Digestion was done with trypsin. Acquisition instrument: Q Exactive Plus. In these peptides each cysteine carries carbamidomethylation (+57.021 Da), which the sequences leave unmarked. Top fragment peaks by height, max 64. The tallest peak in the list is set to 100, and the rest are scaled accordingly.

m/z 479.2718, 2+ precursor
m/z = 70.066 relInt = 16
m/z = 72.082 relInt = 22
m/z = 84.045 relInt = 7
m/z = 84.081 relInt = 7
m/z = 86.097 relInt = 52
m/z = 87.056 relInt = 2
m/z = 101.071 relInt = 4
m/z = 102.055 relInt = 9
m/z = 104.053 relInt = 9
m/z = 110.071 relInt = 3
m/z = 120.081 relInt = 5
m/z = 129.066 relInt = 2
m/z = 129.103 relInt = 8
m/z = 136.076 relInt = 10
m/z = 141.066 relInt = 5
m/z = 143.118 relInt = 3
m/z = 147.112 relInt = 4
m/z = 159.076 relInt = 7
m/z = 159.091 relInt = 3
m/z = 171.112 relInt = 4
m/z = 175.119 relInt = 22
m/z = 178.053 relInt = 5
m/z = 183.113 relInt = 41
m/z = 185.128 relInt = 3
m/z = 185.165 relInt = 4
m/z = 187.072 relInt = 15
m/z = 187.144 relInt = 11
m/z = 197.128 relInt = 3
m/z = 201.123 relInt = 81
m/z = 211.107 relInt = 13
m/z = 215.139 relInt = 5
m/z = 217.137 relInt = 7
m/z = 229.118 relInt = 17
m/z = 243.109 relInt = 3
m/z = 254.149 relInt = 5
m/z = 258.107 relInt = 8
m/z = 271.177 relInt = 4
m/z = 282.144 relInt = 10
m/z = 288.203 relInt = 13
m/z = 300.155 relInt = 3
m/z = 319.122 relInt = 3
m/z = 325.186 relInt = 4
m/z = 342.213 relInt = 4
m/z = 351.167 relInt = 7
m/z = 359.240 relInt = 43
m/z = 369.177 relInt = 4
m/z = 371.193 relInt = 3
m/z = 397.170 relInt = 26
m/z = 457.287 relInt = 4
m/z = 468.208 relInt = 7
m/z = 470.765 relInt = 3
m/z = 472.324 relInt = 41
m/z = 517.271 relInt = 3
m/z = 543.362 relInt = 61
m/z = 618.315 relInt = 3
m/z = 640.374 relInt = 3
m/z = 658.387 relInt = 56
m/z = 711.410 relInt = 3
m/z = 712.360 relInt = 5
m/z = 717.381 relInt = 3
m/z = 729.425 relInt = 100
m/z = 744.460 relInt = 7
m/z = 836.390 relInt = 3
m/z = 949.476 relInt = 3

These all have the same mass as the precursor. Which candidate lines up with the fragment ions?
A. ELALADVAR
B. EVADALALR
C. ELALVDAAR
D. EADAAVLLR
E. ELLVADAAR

The answer is B.

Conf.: 99%
Interpreted peaks:
mz,ion
175.119,y1
288.203,y2
359.240,y3
472.324,y4
543.362,y5
658.387,y6
729.425,y7
229.118,b2
300.155,b3
271.177,y2-NH3
342.213,y3-NH3
640.374,y6-H2O
711.410,y7-H2O
211.107,b2-H2O
282.144,b3-H2O
397.170,b4-H2O
468.208,b5-H2O
102.055,a1
201.123,a2
143.118,internal-VA-CO
159.076,internal-AD-CO
171.112,internal-VA
185.128,internal-AL
187.072,internal-AD
258.107,internal-ADA
371.193,internal-ADAL
72.082,imm V
84.045,imm E-H2O
86.097,imm L/I